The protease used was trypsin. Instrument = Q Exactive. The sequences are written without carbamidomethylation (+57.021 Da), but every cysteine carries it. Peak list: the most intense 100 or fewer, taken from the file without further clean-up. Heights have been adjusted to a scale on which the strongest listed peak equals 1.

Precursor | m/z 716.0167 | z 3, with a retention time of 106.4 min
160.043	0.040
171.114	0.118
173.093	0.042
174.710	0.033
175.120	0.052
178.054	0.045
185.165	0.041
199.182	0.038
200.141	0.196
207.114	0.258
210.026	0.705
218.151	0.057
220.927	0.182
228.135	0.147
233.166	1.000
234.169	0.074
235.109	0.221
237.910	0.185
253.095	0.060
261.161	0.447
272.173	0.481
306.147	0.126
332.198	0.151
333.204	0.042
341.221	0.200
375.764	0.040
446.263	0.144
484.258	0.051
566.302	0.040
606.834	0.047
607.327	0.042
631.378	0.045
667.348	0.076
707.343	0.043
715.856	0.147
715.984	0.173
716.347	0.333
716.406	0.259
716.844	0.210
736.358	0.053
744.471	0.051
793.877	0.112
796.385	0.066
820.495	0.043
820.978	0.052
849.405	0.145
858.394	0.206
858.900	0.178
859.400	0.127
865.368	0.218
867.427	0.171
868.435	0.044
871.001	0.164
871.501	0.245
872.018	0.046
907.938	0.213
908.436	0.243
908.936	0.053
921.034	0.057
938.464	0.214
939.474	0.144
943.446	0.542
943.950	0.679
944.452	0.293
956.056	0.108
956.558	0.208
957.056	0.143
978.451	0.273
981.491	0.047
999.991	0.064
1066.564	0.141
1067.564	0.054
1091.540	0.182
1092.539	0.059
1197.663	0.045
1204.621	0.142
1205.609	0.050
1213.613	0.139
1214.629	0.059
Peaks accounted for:
m/z 171.114: internal-AV
m/z 173.093: internal-TA
m/z 200.141: y2-H2O
m/z 207.114: internal-YA-CO
m/z 218.151: y2
m/z 233.166: a2
m/z 234.169: a2 iso1
m/z 235.109: internal-YA
m/z 261.161: b2
m/z 332.198: b3
m/z 333.204: b3 iso1
m/z 566.302: y6
m/z 607.327: y12²⁺
m/z 667.348: y7
m/z 736.358: y14²⁺
m/z 793.877: y15²⁺
m/z 796.385: y8
m/z 849.405: y9-H2O
m/z 858.394: y16²⁺
m/z 858.900: y16²⁺ iso1
m/z 859.400: y16²⁺ iso2
m/z 867.427: y9
m/z 868.435: y9 iso1
m/z 907.938: y17²⁺
m/z 908.436: y17²⁺ iso1
m/z 908.936: y17²⁺ iso2
m/z 938.464: y10
m/z 939.474: y10 iso1
m/z 943.446: y18²⁺
m/z 943.950: y18²⁺ iso1
m/z 944.452: y18²⁺ iso2
m/z 999.991: y19²⁺
m/z 1066.564: y11
m/z 1067.564: y11 iso1
m/z 1213.613: y12
Likeliest peptide: FLAVEDEEFKAAETAGGYAK - 70%; else FIAVEDEEFKAAETAGGYAK - 30%
Measured neutral mass: 2145.028 Da